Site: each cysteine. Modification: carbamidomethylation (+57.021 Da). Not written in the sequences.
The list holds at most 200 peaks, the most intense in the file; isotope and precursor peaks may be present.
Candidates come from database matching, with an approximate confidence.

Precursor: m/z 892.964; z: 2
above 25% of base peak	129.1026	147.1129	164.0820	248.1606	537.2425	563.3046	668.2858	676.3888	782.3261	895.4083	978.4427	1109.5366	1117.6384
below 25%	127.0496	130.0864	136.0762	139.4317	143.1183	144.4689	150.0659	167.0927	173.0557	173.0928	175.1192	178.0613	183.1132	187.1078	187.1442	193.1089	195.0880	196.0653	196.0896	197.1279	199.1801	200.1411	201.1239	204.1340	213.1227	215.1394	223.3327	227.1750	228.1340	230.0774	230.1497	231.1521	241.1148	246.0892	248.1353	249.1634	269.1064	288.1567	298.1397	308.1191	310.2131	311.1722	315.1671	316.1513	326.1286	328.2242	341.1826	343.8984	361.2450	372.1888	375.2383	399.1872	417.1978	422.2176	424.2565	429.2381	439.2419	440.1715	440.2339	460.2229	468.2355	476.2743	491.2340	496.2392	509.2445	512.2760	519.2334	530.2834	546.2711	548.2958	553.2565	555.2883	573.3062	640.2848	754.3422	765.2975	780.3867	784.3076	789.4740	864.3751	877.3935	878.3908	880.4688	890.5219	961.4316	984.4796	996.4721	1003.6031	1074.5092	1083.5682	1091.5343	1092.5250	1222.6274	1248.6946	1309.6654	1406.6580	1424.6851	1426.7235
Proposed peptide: N[+0.9840]GGLGHMNITLLSDITK
Confidence in the match: very high, 99%
Other contenders: nothing close
PTMs: deamidation on N1 | Explained intensity: 81% | Backbone bonds with an ion: 13 of 16 | Order not fixed by the main ion series: N1-G2, L4-H6
Peak assignments: 129.1026 y1-H2O | 130.0864 y1-NH3 | 147.1129 y1 | 167.0927 GH-CO internal | 173.0557 b2 | 183.1132 LS-H2O internal | 187.1442 IT-CO internal | 195.0880 GH internal | 196.0896 GH internal isotope | 197.1279 IT-H2O internal | 199.1801 LL-CO internal | 200.1411 NI-CO internal | 201.1239 LS internal | 215.1394 IT internal | 227.1750 LL internal | 228.1340 NI internal | 230.0774 b3 | 230.1497 y2-H2O | 231.1521 y2-H2O isotope | 246.0892 MN internal | 248.1606 y2 | 249.1634 y2 isotope | 269.1064 HM internal | 298.1397 LSD-H2O internal | 310.2131 ITL-H2O internal | 316.1513 LSD internal | 326.1286 GHM internal | 328.2242 ITL internal | 361.2450 y3 | 417.1978 SDIT internal | 429.2381 LLSD internal | 440.1715 GHMN internal | 460.2229 MNIT internal | 476.2743 y4 | 509.2445 a6 | 519.2334 b6-H2O | 537.2425 b6 | 563.3046 y5 | 640.2848 a7 | 668.2858 b7 | 676.3888 y6 | 765.2975 b8-NH3 | 782.3261 b8 | 789.4740 y7 | 877.3935 b9-H2O | 878.3908 b9-NH3 | 890.5219 y8 | 895.4083 b9 | 978.4427 b10-H2O | 1003.6031 y9 | 1091.5343 b11-H2O | 1109.5366 b11 | 1117.6384 y10 | 1222.6274 b12 | 1248.6946 y11 | 1309.6654 b13 | 1424.6851 b14

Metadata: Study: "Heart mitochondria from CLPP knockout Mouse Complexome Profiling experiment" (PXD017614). organism=Mus musculus. Sample conditions: material: heart mitochondria; extract: digitonin, BN-PAGE gel slices. The digestion used trypsin. Spectrometer: Q Exactive. These are deconvoluted peaks, so an ion of higher charge, the precursor included, can appear at its 1+ m/z.